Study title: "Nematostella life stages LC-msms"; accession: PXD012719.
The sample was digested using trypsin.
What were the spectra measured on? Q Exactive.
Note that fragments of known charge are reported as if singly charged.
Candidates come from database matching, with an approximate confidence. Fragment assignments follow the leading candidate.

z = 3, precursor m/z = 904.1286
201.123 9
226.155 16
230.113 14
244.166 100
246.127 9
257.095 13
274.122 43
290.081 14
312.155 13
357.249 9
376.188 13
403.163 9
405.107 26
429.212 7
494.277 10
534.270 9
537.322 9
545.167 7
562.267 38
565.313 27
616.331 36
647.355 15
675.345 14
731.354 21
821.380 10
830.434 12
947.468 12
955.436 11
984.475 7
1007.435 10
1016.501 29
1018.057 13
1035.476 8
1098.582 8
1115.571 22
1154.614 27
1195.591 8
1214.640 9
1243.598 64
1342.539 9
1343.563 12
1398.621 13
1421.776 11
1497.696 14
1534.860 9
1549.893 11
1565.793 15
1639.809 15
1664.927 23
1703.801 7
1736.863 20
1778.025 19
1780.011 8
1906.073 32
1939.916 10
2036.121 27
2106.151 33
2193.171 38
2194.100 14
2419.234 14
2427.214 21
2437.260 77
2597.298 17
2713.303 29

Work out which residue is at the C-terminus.
Residue: lysine (K).

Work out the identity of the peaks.
ion	m/z
y2-H2O	226.155
y2	244.166
a2	246.127
b2	274.122
y3	357.249
b3	403.163
int C[+57.0215]ED	405.107
y18 2+	1018.057
y21 2+	1154.614
y14	1549.893
y15	1664.927
y16	1778.025
y17	1906.073
y19	2106.151
y20	2193.171
y22-H2O	2419.234
y22	2437.260
y23	2597.298

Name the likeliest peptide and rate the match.
IC[+57.0215]EDSAEQLDSDALNRPLNVLIPK (0.99)